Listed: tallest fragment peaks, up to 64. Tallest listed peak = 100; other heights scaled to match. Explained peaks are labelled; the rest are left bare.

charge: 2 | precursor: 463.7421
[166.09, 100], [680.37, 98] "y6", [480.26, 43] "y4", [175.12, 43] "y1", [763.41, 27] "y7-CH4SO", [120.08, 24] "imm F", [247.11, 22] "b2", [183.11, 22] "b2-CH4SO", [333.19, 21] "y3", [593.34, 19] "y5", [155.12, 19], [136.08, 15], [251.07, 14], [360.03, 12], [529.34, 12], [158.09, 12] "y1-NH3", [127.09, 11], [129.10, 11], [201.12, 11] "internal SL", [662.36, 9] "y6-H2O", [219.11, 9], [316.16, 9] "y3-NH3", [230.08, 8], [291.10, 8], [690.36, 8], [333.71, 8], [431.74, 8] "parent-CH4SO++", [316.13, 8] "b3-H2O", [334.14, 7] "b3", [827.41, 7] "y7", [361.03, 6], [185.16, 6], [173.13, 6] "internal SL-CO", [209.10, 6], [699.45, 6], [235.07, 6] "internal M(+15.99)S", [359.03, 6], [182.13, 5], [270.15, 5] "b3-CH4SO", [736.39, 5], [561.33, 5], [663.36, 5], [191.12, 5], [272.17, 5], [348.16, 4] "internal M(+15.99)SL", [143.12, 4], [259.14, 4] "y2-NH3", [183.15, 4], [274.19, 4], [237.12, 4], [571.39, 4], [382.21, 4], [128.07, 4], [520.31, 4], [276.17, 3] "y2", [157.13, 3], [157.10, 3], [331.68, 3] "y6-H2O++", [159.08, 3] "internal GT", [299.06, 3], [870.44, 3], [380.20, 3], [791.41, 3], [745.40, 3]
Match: VM(+15.99)SLFGTR
Probability: 99%
Mods: oxidation on M2
Elemental formula: C40H67N11O12S
Monoisotopic mass: 925.4691 Da
Precursor mass error: +0.5 ppm
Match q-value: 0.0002
Protein: Uroporphyrinogen decarboxylase (PTSG_12432, F2UCL6)
Position in protein: 334-341
Protein's organism: Salpingoeca rosetta
Measured neutral mass: 925.470 Da

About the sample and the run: Digestion enzyme: trypsin.